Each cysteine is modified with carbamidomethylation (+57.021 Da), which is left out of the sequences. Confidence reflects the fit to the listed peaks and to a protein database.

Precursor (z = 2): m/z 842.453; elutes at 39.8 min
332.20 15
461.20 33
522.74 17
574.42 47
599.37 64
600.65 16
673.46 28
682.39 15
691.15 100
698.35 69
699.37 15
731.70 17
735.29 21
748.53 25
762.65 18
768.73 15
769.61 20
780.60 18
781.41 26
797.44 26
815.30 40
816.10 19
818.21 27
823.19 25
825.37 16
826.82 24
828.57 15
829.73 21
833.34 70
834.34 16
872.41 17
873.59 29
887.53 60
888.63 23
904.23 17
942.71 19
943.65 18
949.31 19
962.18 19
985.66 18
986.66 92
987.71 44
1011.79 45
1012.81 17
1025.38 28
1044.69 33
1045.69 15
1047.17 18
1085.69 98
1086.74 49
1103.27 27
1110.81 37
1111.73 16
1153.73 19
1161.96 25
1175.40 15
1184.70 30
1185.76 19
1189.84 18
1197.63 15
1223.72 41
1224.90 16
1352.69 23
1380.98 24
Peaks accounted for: y3 = 332.20; y4 = 461.20; y5 = 574.42; b6 = 599.37; y6 = 673.46; y13^2 = 691.15; b7 = 698.35; b7 M+1 = 699.37; y14^2 = 748.53; b8 = 797.44; p-H2O^2 = 833.34; y8 = 887.53; y8 M+1 = 888.63; y9 = 986.66; y9 M+1 = 987.71; y10 = 1085.69; y10 M+1 = 1086.74; y11 = 1184.70; y11 M+1 = 1185.76; b12 = 1223.72; b12 M+1 = 1224.90; b13 = 1352.69; y13 = 1380.98
ID: GMDPVVVVDVVLENAK (99%)
Cleavages seen: 10 of 15
Residues the ladder does not order: G1-M2, P4-V5, D9-V10, N14-K16

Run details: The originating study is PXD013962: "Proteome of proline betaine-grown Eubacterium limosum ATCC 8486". The sample is from Eubacterium limosum. Conditions of this sample: strain: ATCC 8486; material: cells; medium: defined medium with 50 mM proline betaine; treatment: growth substrate proline betaine. Digest: trypsin. The instrument used was Orbitrap Fusion. Low-resolution MS/MS; allow 0.5 m/z on fragment masses.